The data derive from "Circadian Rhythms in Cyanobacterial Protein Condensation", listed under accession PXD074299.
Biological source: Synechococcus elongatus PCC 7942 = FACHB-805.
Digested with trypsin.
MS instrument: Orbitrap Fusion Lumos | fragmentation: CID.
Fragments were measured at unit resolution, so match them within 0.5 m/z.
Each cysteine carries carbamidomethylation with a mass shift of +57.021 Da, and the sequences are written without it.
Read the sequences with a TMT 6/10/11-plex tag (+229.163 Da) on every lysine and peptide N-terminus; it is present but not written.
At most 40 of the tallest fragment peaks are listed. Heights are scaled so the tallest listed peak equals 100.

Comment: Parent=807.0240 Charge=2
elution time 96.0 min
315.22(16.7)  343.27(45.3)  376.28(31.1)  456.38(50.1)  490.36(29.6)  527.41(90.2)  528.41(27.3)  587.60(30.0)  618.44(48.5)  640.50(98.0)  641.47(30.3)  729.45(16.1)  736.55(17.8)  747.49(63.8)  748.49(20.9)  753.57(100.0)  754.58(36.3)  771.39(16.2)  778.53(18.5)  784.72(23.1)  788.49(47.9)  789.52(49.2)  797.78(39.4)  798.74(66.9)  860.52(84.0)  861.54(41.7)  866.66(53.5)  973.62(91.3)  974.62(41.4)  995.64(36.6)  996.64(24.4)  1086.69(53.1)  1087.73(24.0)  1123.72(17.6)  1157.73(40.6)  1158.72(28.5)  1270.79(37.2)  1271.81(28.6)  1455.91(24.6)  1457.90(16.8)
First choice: LLAILLEQNK
Confidence: near certain, 99%
Modifications: only the fixed ones
Precursor mass error: +0.3 ppm
Matched intensity: 82%
Bonds covered: 9 of 9
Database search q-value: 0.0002
Measured neutral mass: 1612.033 Da
Residues whose order the peaks leave open: none
Explained peaks: 376.28 y1 +K; 490.36 y2 +N; 618.44 y3 +Q; 747.49 y4 +E; 860.52 y5 +L; 973.62 y6 +L; 1086.69 y7 +I; 1157.73 y8 +A; 1270.79 y9 +L; 343.27 b1 +L; 456.38 b2 +L; 527.41 b3 +A; 640.50 b4 +I; 753.57 b5 +L; 866.66 b6 +L; 995.64 b7 +E; 1123.72 b8 +Q; 729.45 y4-H2O; 736.55 b5-NH3; 315.22 a1; 797.78 precursor-H2O 2+; 528.41 b3 M+1; 641.47 b4 M+1; 748.49 y4 M+1; 754.58 b5 M+1; 861.54 y5 M+1; 974.62 y6 M+1; 996.64 b7 M+1; 1087.73 y7 M+1; 1158.72 y8 M+1; 1271.81 y9 M+1